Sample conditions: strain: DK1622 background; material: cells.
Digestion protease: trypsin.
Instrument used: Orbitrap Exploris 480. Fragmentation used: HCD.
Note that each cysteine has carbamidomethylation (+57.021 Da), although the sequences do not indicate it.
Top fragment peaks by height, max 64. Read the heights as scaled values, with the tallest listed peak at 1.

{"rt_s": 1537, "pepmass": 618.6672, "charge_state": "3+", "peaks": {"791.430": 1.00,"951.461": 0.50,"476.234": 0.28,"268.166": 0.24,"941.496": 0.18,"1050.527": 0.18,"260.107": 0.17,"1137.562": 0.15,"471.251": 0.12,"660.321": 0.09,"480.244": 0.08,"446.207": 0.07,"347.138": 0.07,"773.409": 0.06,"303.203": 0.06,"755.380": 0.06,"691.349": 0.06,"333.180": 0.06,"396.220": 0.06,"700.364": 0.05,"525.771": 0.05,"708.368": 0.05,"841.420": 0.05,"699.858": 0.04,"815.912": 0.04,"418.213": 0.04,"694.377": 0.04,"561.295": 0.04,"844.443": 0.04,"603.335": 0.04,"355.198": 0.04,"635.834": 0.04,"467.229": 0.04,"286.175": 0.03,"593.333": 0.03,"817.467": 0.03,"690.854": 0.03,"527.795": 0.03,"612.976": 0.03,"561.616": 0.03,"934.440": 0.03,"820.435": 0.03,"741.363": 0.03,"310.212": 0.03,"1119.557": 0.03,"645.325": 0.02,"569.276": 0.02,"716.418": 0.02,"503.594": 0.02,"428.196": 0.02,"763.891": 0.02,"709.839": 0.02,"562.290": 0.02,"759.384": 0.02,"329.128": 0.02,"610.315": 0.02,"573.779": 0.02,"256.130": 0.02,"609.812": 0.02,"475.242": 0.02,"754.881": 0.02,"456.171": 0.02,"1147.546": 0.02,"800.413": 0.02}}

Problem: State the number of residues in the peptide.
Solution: Residues: 16.

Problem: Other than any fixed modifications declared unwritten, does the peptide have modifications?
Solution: No modifications to list.

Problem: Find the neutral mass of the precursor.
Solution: 1852.980 Da, calculated as (m/z − 1.00728) × 3.

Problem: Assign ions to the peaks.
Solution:
941.496 → y8
471.251 → y8^2+
660.321 → y5
773.409 → y6
755.380 → y13-17^2+
691.349 → y12-17^2+
700.364 → y12^2+ 13C
699.858 → y12^2+
844.443 → y7
635.834 → y11^2+
690.854 → y12-18^2+
527.795 → y9^2+
820.435 → y14^2+
310.212 → b3-18
763.891 → y13^2+
475.242 → y3
754.881 → y13-18^2+
800.413 → b7

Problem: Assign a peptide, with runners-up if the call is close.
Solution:
1. LTLQQTDLPALGQHYR - 99%

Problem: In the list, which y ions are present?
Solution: y3, y5, y6, y7, y8, y9, y11, y12, y13 and y14.

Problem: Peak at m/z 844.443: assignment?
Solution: For m/z 844.443, the assignment is y7: the last 7 residues (ALGQHYR), charge 1+.

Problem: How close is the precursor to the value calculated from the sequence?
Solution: The deviation from the calculated m/z of 618.6671 is +0.1 ppm.